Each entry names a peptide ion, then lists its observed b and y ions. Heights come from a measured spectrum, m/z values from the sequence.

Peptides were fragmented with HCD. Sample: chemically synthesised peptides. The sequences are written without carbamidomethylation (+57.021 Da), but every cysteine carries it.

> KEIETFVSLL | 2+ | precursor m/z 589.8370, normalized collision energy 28
[132.102, 39] [y1]
[245.186, 36] [y2]
[332.218, 17] [y3]
[371.229, 6] [b3]
[424.232, 6] [b7++]
[467.748, 19] [b8++]
[500.271, 7] [b4]
[524.290, 5] [b9++]
[601.319, 18] [b5]
[748.388, 55] [b6]
[847.456, 58] [b7]
[934.488, 100] [b8]
[1047.572, 40] [b9]

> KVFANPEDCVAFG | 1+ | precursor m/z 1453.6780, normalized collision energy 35
[223.108, 4] [y2]
[228.171, 7] [b2]
[375.239, 16] [b3]
[446.276, 49] [b4]
[560.319, 67] [b5]
[657.372, 18] [b6]
[894.366, 84] [y8]
[901.441, 100] [b8]
[1008.409, 4] [y9]
[1061.472, 49] [b9]
[1160.541, 56] [b10]
[1231.578, 51] [b11]
[1378.646, 20] [b12]

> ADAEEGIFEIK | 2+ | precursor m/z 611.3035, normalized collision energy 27
[147.113, 15] [y1]
[187.071, 47] [b2]
[258.108, 36] [b3]
[260.197, 21] [y2]
[387.151, 18] [b4]
[389.239, 12] [y3]
[482.753, 2] [y8++]
[516.194, 7] [b5]
[518.271, 8] [y9++]
[536.308, 36] [y4]
[573.215, 5] [b6]
[575.785, 1] [y10++]
[649.392, 10] [y5]
[686.299, 5] [b7]
[706.413, 81] [y6]
[833.368, 3] [b8]
[835.456, 100] [y7]
[962.410, 3] [b9]
[964.499, 46] [y8]
[1035.536, 44] [y9]
[1075.494, 2] [b10]
[1150.563, 6] [y10]

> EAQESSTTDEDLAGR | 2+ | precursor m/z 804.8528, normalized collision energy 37
[175.119, 18] [y1]
[201.087, 8] [b2]
[232.140, 25] [y2]
[303.178, 29] [y3]
[329.146, 25] [b3]
[416.262, 86] [y4]
[458.188, 5] [b4]
[531.289, 29] [y5]
[660.331, 67] [y6]
[775.358, 38] [y7]
[876.406, 56] [y8]
[977.453, 55] [y9]
[1064.485, 71] [y10]
[1151.517, 100] [y11]
[1280.560, 46] [y12]
[1408.619, 4] [y13]

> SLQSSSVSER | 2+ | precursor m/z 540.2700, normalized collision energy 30
[175.119, 10] [y1]
[201.123, 32] [b2]
[304.162, 4] [y2]
[329.182, 13] [b3]
[391.194, 29] [y3]
[416.214, 7] [b4]
[440.212, 19] [y8++]
[490.262, 11] [y4]
[577.294, 25] [y5]
[664.326, 45] [y6]
[751.358, 100] [y7]
[879.417, 58] [y8]

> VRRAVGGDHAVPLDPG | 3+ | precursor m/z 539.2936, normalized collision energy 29
[173.092, 77] [y2]
[288.119, 14] [y3]
[406.230, 10] [b8++]
[474.760, 6] [b9++]
[498.256, 8] [y5]
[510.278, 24] [b10++]
[559.812, 65] [b11++]
[608.339, 4] [b12++]
[664.881, 14] [b13++]
[722.394, 100] [b14++]
[811.453, 7] [b8]

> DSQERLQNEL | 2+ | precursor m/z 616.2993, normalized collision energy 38
[132.102, 51] [y1]
[203.066, 34] [b2]
[261.145, 5] [y2]
[308.638, 2] [b5++]
[331.125, 10] [b3]
[365.180, 4] [b6++]
[375.187, 5] [y3]
[429.209, 3] [b7++]
[460.167, 10] [b4]
[486.231, 6] [b8++]
[550.752, 2] [b9++]
[616.269, 100] [b5]
[729.353, 37] [b6]
[772.431, 22] [y6]
[857.411, 84] [b7]
[901.474, 33] [y7]
[971.454, 61] [b8]
[1029.532, 15] [y8]
[1100.497, 12] [b9]

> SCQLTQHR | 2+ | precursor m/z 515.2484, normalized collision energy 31
[175.119, 25] [y1]
[248.070, 54] [b2]
[312.178, 28] [y2]
[376.129, 29] [b3]
[391.717, 6] [y6++]
[440.236, 26] [y3]
[471.732, 31] [y7++]
[489.213, 12] [b4]
[541.284, 79] [y4]
[590.260, 2] [b5]
[654.368, 78] [y5]
[782.427, 100] [y6]
[855.378, 2] [b7]

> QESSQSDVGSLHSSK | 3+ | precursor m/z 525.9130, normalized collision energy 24
[147.113, 2] [y1]
[234.145, 3] [y2]
[258.108, 16] [b2]
[321.177, 13] [y3]
[329.680, 5] [y6++]
[345.140, 2] [b3]
[358.190, 24] [y7++]
[407.725, 45] [y8++]
[432.173, 5] [b4]
[458.236, 12] [y4]
[465.238, 17] [y9++]
[508.754, 100] [y10++]
[560.231, 5] [b5]
[571.320, 7] [y5]
[572.783, 41] [y11++]
[616.299, 36] [y12++]
[628.281, 1] [b12++]
[647.263, 1] [b6]
[658.352, 15] [y6]
[659.815, 86] [y13++]
[715.373, 84] [y7]
[724.337, 8] [y14++]
[762.290, 24] [b7]
[814.442, 18] [y8]
[861.358, 1] [b8]
[929.469, 7] [y9]
[1016.501, 10] [y10]

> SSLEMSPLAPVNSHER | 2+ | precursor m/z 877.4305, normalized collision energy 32
[175.071, 3] [b2]
[175.119, 6] [y1]
[288.155, 8] [b3]
[304.162, 2] [y2]
[417.198, 20] [b4]
[441.220, 3] [y3]
[455.230, 7] [y8++]
[528.253, 5] [y4]
[548.238, 5] [b5]
[560.299, 11] [y10++]
[603.815, 3] [y11++]
[635.271, 4] [b6]
[642.295, 7] [y5]
[741.364, 2] [y6]
[838.417, 80] [y7]
[845.407, 2] [b8]
[909.454, 25] [y8]
[916.444, 2] [b9]
[1022.538, 8] [y9]
[1119.591, 100] [y10]
[1206.623, 40] [y11]
[1337.663, 16] [y12]
[1466.706, 4] [y13]

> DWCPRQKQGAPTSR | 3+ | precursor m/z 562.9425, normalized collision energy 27
[230.629, 3] [y4++]
[302.114, 23] [b2]
[460.251, 23] [y4]
[462.144, 10] [b3]
[531.289, 3] [y5]
[550.259, 13] [b8++]
[588.310, 26] [y6]
[613.342, 100] [y11++]
[693.357, 68] [y12++]
[716.369, 10] [y7]
[971.452, 6] [b7]